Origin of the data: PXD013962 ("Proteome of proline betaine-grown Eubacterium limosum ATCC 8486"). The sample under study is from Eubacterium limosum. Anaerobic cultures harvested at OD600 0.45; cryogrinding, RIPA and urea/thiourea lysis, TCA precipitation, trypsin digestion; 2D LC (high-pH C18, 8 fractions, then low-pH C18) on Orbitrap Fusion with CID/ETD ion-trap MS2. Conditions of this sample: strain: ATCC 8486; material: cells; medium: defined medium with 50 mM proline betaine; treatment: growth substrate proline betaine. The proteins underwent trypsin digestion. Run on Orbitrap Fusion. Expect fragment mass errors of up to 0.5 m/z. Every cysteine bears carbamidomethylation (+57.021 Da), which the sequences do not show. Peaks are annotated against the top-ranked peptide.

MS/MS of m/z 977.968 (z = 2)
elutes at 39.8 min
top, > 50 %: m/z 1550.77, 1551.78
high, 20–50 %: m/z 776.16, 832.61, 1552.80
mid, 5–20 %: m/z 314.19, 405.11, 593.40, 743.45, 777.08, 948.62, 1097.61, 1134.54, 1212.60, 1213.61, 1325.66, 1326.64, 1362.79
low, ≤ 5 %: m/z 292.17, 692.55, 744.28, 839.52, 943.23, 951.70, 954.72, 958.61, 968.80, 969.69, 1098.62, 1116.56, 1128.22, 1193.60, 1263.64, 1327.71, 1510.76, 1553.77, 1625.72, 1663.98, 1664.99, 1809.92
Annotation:
y5	593.40
y6 +V	692.55
y7 +F	839.52
y9 +EE	1097.61
y10 +D	1212.60
y11 +I	1325.66
y13 +PQ	1550.77
y13++	776.16
y14 +I	1663.98
y14++	832.61
b2 +MC	292.17
b3 +I	405.11
b6 +PQI	743.45
b9 +DEE	1116.56
b10 +F	1263.64
b11 +V	1362.79
y3-NH3	314.19
y8-NH3	951.70
b6 isotope	744.28
y10 isotope	1213.61
y11 isotope	1326.64
y13 isotope	1551.78
y14 isotope	1664.99
Assignment: MCIPQIDEEFVFDALK
ID confidence: 0.99
Calculated monoisotopic mass: 1953.9216 Da
Share of listed intensity explained: 81%